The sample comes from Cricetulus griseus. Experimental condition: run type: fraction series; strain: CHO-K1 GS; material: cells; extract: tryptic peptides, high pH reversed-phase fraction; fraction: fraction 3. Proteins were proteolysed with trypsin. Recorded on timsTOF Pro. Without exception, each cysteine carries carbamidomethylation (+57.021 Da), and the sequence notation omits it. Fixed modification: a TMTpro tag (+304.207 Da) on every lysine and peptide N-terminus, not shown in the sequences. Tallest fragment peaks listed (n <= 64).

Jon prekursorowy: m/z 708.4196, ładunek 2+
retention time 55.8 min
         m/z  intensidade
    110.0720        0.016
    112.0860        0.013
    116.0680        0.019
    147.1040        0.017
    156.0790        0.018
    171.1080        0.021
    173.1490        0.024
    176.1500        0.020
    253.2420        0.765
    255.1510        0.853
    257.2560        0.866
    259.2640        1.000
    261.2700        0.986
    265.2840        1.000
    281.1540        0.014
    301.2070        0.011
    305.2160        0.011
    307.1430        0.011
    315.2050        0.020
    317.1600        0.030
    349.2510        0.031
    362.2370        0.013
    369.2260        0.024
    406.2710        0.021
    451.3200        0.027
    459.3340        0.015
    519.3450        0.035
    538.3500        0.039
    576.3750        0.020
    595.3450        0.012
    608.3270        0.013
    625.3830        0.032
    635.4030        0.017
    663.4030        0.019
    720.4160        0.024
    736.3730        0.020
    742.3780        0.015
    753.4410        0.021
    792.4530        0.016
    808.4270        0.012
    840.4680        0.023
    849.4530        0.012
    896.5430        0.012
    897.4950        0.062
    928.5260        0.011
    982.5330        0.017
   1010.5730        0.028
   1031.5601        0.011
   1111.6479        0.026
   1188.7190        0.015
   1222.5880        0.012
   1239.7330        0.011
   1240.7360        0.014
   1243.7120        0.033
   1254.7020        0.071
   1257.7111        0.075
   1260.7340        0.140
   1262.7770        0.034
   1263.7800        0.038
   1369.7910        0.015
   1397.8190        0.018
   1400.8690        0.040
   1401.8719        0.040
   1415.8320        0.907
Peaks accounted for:
- whole tag, 305.22
- y1, 451.32
- b2, 519.35
- y2, 538.35
- b3, 576.38
- y3, 625.38
- a4, 635.40
- b4, 663.40
- b5, 720.42
- y5, 753.44
- y6, 840.47
- y7, 897.50
- y8, 1010.57
- precursor, 1415.83
Proposed peptide: TIGSGASSK (prob. 90%)
Modifications: only the fixed ones; Chemical formula: C48[13C]14H108N12[15N]4O20; Calculated monoisotopic mass: 1414.8277 Da; Mass error: -2.1 ppm; Explained intensity: 16%; Bonds covered: 8 of 8; Species: Cricetulus griseus